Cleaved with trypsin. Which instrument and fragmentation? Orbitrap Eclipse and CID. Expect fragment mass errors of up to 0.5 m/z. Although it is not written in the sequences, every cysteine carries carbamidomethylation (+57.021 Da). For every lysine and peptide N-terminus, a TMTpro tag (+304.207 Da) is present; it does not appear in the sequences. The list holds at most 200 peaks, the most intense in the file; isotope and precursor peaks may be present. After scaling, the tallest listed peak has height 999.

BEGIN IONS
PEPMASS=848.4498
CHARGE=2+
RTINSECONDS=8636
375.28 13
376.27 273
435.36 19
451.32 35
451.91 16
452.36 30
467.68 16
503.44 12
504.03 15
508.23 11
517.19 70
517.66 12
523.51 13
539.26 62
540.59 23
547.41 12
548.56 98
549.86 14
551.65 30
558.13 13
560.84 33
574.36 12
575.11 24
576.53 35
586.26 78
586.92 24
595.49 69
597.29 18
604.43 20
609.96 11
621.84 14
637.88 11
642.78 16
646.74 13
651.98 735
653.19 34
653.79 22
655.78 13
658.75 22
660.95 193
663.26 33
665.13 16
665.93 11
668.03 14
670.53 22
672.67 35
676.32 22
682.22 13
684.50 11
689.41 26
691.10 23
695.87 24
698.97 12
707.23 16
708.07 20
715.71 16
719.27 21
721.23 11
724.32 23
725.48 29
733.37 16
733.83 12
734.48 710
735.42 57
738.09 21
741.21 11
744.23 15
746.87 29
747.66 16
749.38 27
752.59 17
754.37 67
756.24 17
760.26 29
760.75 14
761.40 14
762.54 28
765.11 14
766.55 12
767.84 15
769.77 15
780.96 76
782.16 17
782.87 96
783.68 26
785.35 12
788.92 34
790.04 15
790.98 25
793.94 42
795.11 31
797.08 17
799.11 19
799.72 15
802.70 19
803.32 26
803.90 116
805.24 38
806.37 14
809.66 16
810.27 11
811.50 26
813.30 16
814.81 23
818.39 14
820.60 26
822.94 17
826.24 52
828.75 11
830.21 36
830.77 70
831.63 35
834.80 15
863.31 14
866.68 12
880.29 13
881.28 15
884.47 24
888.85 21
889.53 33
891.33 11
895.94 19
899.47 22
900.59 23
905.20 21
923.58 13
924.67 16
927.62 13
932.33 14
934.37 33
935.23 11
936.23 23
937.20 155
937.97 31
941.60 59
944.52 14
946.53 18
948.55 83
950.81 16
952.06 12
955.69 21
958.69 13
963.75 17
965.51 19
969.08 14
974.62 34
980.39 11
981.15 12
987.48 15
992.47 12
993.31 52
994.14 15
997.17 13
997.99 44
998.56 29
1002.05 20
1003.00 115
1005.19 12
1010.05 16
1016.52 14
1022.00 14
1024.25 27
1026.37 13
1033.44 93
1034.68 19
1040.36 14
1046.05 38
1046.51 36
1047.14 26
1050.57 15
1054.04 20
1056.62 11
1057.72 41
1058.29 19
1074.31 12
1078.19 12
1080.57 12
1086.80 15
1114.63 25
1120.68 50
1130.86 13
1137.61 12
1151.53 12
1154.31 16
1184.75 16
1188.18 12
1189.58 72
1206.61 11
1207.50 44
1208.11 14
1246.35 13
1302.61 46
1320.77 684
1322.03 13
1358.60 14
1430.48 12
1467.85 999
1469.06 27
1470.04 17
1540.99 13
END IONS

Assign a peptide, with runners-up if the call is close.
WGQEEVSSIFPL
Posterior probability: 99%
Close rivals: none close

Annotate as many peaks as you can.
- y3, 376.27
- y5, 576.53
- y7, 762.54
- b2, 548.56
- b6, 1033.44
- b7, 1120.68
- b9, 1320.77
- b10, 1467.85
- b8-H2O, 1189.58

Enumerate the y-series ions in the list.
y3, y5 and y7.